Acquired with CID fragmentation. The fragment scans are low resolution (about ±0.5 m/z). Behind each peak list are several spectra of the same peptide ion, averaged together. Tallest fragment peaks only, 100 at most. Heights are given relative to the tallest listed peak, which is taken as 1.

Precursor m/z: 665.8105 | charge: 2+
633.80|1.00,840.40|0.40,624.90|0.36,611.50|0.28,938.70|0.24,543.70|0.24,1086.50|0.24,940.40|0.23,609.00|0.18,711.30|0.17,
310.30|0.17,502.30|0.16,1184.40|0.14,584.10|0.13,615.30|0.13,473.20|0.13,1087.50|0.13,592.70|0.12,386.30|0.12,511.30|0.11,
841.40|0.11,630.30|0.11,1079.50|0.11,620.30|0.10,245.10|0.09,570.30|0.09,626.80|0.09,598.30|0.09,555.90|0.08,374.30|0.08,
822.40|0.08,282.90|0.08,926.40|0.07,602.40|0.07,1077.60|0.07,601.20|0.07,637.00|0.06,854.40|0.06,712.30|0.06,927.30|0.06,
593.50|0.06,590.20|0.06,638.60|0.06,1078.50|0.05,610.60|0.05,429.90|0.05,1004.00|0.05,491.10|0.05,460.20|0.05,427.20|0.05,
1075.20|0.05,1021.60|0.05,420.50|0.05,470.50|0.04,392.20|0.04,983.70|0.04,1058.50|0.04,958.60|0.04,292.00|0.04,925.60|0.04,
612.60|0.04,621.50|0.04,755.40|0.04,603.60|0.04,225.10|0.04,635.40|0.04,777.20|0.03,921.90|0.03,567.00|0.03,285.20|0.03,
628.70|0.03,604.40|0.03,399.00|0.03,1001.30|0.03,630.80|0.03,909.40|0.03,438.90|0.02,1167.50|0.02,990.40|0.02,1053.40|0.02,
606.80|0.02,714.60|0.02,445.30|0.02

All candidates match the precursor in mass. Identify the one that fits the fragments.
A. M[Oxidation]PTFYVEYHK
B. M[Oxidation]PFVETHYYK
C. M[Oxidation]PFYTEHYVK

Best fit: B
The number of matched b and y ions is 6 for A, 18 for B and 8 for C.

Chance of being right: 99%
Peak annotations:
310.30,y2
711.30,y5
840.40,y6
1086.50,y8
543.70,y8^2
245.10,b2
392.20,b3
620.30,b5
511.30,b8^2
1184.40,b9
822.40,y6-18
473.20,y3 or b4-18
592.70,b9^2 or y9^2
712.30,y5 13C
841.40,y6 13C
1087.50,y8 13C